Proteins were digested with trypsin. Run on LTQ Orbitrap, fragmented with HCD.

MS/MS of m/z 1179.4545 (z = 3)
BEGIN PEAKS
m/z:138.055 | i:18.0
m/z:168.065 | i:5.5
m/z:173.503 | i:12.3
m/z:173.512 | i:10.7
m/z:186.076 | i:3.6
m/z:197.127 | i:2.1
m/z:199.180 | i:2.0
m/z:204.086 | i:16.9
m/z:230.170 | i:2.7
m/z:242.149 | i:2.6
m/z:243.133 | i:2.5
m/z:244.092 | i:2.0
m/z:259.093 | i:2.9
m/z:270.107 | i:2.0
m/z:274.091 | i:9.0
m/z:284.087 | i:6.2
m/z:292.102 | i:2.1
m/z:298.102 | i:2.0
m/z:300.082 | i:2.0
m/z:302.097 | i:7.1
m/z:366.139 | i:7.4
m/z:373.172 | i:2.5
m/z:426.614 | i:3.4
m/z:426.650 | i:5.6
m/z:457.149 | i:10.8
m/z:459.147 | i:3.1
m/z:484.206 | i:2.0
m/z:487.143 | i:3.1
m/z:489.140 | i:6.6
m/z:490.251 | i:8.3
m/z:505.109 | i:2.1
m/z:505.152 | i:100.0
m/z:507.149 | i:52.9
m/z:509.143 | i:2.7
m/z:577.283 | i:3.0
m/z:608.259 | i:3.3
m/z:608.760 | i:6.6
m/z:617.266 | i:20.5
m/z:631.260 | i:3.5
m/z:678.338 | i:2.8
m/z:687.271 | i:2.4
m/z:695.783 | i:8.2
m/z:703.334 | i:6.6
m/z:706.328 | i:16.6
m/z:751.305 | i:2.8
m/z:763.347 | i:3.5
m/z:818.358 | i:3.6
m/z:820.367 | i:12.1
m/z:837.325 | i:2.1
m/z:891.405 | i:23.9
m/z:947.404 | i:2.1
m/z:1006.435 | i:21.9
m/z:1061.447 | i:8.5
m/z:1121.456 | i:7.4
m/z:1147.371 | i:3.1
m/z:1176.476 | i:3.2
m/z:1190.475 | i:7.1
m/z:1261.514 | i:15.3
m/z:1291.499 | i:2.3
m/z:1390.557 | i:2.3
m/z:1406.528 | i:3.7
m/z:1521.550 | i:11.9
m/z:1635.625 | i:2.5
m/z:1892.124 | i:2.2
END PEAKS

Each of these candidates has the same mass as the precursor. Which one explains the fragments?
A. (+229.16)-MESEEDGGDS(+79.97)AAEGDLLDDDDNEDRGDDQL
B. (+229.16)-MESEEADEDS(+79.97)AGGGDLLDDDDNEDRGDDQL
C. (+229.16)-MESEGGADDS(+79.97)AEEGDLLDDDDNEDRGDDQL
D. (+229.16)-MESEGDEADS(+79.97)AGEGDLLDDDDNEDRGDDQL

C, (+229.16)-MESEGGADDS(+79.97)AEEGDLLDDDDNEDRGDDQL. The number of matched b and y ions is 11 for A, 11 for B, 16 for C and 12 for D.

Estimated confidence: 99%
Fragment annotation:
230.170: whole tag
242.149: y2-H2O
243.133: y2-NH3
244.092: int(EGG)
302.097: int(ADD)
490.251: b2
577.283: b3
703.334: y6
706.328: b4
763.347: b5
818.358: y7
820.367: b6
891.405: b7
947.404: y8
1006.435: b8
1061.447: y9
1121.456: b9
1176.476: y10
1190.475: b10-H3PO4
1261.514: b11-H3PO4
1291.499: y11
1390.557: b12-H3PO4
1406.528: y12
1521.550: y13